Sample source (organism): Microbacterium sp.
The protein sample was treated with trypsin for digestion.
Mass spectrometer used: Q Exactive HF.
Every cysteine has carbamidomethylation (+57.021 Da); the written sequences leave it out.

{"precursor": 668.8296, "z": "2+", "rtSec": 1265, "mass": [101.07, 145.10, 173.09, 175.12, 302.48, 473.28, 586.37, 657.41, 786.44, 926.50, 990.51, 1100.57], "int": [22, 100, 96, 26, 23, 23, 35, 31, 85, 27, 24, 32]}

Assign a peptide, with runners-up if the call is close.
TASSGM[Oxidation]EALQVAR
Confidence: almost certain

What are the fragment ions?
145.10: a2
173.09: b2
786.44: y7
586.37: y5
1100.57: y11-CH4SO
657.41: y6
926.50: y9-CH4SO
175.12: y1
990.51: y9
473.28: y4
101.07: immonium Q